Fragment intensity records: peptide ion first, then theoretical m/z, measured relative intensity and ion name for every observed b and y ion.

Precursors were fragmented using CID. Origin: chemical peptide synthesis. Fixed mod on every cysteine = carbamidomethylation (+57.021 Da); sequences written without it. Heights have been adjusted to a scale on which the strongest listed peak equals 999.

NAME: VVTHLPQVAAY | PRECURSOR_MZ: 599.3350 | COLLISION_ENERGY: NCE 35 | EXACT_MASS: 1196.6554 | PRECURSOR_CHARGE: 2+
  182.081:40 "y1"
  253.118:80 "y2"
  324.155:40 "y3"
  423.224:60 "y4"
  437.761:20 "b8++"
  473.279:220 "b9++"
  500.267:50 "y9++"
  508.798:999 "b10++"
  550.335:40 "b5"
  551.282:20 "y5"
  648.335:30 "y6"
  775.446:70 "b7"
  874.515:150 "b8"
  945.552:190 "b9"
  999.526:20 "y9"
  1016.589:90 "b10"

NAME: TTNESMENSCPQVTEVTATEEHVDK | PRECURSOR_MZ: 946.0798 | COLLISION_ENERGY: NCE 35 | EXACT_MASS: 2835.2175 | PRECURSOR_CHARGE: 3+
  314.158:20 "y5++"
  361.208:20 "y3"
  429.204:41 "y7++"
  446.188:51 "b4"
  464.722:10 "y8++"
  498.267:61 "y4"
  515.246:31 "y9++"
  533.220:41 "b5"
  564.780:41 "y10++"
  627.310:41 "y5"
  629.302:82 "y11++"
  664.261:82 "b6"
  679.825:153 "y12++"
  729.360:61 "y13++"
  756.352:112 "y6"
  793.303:153 "b7"
  841.915:683 "y15++"
  857.400:204 "y7"
  907.346:102 "b8"
  921.931:622 "y16++"
  928.437:693 "y8"
  965.447:367 "y17++"
  994.378:82 "b9"
  1022.468:714 "y18++"
  1029.485:184 "y9"
  1086.989:724 "y19++"
  1128.553:92 "y10"
  1152.510:714 "y20++"
  1154.409:133 "b10"
  1196.026:999 "y21++"
  1238.516:31 "b22++"
  1251.462:71 "b11"
  1257.596:51 "y11"
  1260.547:194 "y22++"
  1288.050:102 "b23++"
  1317.568:122 "y23++"
  1345.563:61 "b24++"
  1358.643:102 "y12"
  1379.520:20 "b12"
  1457.712:41 "y13"
  1478.589:51 "b13"
  1579.636:20 "b14"
  1585.770:10 "y14"
  1682.823:31 "y15"
  1807.747:10 "b16"

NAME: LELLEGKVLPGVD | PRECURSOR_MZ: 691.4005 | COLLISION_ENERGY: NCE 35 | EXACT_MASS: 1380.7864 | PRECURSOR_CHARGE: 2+
  233.113:20 "y2"
  243.134:30 "b2"
  356.218:60 "b3"
  387.187:709 "y4"
  441.768:20 "b8++"
  469.302:40 "b4"
  500.271:80 "y5"
  546.837:20 "b10++"
  570.337:50 "y11++"
  575.348:60 "b11++"
  598.345:90 "b5"
  599.340:40 "y6"
  624.882:539 "b12++"
  634.858:110 "y12++"
  655.366:60 "b6"
  727.435:10 "y7"
  783.461:30 "b7"
  784.456:120 "y8"
  882.529:90 "b8"
  913.499:130 "y9"
  995.614:999 "b9"
  1026.583:50 "y10"
  1139.667:30 "y11"
  1149.688:30 "b11"

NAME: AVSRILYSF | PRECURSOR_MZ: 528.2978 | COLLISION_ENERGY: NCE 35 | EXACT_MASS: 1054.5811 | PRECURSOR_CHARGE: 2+
  166.086:110 "y1"
  171.113:20 "b2"
  253.118:350 "y2"
  402.242:20 "b7++"
  414.246:50 "b4"
  416.182:689 "y3"
  445.758:110 "b8++"
  640.414:999 "b6"
  642.350:20 "y5"
  803.477:529 "b7"
  885.483:130 "y7"
  890.509:220 "b8"

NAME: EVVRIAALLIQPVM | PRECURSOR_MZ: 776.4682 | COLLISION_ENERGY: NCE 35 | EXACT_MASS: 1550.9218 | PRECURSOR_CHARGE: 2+
  249.127:30 "y2"
  346.180:440 "y3"
  426.769:20 "b8++"
  474.238:300 "y4"
  483.311:30 "b9++"
  484.288:10 "b4"
  539.853:60 "b10++"
  587.322:170 "y5"
  597.372:60 "b5"
  603.882:40 "b11++"
  612.878:100 "y11++"
  652.408:100 "b12++"
  662.413:20 "y12++"
  668.409:120 "b6"
  700.406:609 "y6"
  701.943:390 "b13++"
  711.947:110 "y13++"
  739.446:200 "b7"
  813.490:70 "y7"
  852.530:839 "b8"
  884.527:80 "y8"
  955.565:20 "y9"
  965.614:420 "b9"
  1068.649:10 "y10"
  1078.698:809 "b10"
  1206.757:999 "b11"
  1224.750:20 "y11"
  1402.878:20 "b13"

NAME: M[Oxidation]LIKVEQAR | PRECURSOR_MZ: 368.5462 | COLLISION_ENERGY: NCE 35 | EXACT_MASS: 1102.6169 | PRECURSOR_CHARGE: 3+
  246.156:40 "y2"
  261.127:120 "b2"
  374.211:120 "b3"
  422.256:999 "y7++"
  478.798:320 "y8++"
  502.306:160 "b4"
  503.257:160 "y4"
  602.326:120 "y5"